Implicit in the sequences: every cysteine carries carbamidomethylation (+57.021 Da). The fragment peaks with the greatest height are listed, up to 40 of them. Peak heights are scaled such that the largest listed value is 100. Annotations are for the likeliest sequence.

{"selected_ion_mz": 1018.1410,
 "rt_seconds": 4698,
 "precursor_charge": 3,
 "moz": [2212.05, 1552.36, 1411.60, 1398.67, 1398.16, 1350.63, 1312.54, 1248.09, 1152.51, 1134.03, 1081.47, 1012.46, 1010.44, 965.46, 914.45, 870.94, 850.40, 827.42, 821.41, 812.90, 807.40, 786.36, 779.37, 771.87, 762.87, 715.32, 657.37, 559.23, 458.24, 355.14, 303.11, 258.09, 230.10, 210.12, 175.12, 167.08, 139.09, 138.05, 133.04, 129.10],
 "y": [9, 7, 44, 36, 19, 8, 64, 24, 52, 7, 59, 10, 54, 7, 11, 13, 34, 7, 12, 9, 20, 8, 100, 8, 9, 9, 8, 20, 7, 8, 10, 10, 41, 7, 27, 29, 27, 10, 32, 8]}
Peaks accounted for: 175.12 (y1+) | 779.37 (y7+) | 850.40 (y8+) | 1010.44 (y9+) | 1081.47 (y10+) | 1152.51 (y11+) | 1312.54 (y12+) | 1411.60 (y13+) | 1134.03 (y22++) | 1398.16 (y28++) | 258.09 (b2+) | 355.14 (b3+) | 559.23 (b5+) | 715.32 (b7+) | 786.36 (b8+) | 914.45 (b9+) | 771.87 (b16++) | 821.41 (b17++) | 870.94 (b18++) | 762.87 (b16-H2O++) | 812.90 (b17-NH3++) | 133.04 (a1+) | 230.10 (a2+) | 1012.46 (parent-NH3+++) | 303.11 (internal-CAA) | 458.24 (internal-PGFGV)
ID: CPPGFGVAKPGTATSNVVCAACAPGTFSDR
Assignment confidence: 0.99
PTMs: only the fixed ones | Theoretical neutral mass: 3051.4001 Da | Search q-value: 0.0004 | Order not fixed by the main ion series: C1-P2, G4-F5, G6-V7, P10-N16, P24-D29

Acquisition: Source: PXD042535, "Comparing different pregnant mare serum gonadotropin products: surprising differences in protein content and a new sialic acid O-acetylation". This one is from Equus caballus. The study compares the protein composition and the site-specific N-glycosylation of four commercial pregnant mare serum gonadotropin (equine chorionic gonadotropin) products by proteomics. Each product is one run, analysed for protein identification and glycopeptides. Digestion protease: trypsin. Acquisition instrument: Q Exactive.